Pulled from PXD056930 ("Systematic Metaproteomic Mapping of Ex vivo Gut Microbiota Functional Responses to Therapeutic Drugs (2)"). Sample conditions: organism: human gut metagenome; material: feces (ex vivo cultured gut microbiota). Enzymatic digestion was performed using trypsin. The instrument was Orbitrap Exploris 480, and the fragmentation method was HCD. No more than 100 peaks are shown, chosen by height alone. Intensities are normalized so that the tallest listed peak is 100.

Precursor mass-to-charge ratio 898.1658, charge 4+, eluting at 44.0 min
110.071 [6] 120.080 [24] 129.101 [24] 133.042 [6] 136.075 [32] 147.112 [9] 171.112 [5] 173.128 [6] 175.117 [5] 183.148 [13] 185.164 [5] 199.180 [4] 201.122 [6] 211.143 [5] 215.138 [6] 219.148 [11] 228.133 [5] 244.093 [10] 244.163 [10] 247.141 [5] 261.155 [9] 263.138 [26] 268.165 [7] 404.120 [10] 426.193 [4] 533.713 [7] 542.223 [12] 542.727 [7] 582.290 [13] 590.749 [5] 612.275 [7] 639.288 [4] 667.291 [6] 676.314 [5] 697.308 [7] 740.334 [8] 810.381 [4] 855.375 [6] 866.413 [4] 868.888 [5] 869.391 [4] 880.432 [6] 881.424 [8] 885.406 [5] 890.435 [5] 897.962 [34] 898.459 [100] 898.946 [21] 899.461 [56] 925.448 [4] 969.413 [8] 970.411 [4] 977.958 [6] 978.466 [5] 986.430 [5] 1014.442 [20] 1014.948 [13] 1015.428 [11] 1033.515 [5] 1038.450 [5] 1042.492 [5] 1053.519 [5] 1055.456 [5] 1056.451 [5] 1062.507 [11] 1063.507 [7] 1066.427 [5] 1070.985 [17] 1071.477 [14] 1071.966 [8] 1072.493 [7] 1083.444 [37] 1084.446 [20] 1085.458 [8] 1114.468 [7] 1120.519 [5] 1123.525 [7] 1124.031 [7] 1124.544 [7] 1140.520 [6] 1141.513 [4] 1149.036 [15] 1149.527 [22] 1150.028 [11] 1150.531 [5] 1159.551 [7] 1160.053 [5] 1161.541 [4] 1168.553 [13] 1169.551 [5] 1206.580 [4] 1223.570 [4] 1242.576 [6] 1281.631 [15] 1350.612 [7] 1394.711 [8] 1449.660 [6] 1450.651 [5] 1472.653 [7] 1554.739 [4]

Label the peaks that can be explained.
ion	m/z
F immonium	120.080
y1-H2O	129.101
Y immonium	136.075
y1	147.112
int. LG	171.112
int. PL-CO	183.148
int. PL	211.143
int. QD	244.093
y2	261.155
y4 2+	263.138
int. PLG	268.165
b8-NH3 2+	533.713
b8 2+	542.223
b8 2+ M+1	542.727
y5	582.290
b9 2+	590.749
b4	612.275
b11-NH3 2+	667.291
y6	697.308
b5	740.334
b14 2+	810.381
b6	855.375
y15 2+	868.888
y15 2+ M+1	869.391
y8	885.406
b7	969.413
b7 M+1	970.411
b17 2+	977.958
b17 2+ M+1	978.466
y18 2+	1014.442
y18 2+ M+1	1014.948
a8	1055.456
a8 M+1	1056.451
b8-NH3	1066.427
y19 2+	1070.985
y19 2+ M+1	1071.477
b8	1083.444
b8 M+1	1084.446
b8 M+2	1085.458
y10	1114.468
y20 2+	1120.519
y21-NH3 2+	1140.520
y21 2+	1149.036
y21 2+ M+1	1149.527
y21 2+ M+2	1150.028
y21 2+ M+3	1150.531
y11	1242.576
b11	1350.612
b12	1449.660
b12 M+1	1450.651
y13	1472.653

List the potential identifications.
YRYEQDNNPLGVIGSFTYTEKDNTSN[Deamidated]GTYNK
Chance of being right: 0.98

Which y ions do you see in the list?
y1, y2, y4, y5, y6, y8, y10, y11, y13, y15, y18, y19, y20 and y21.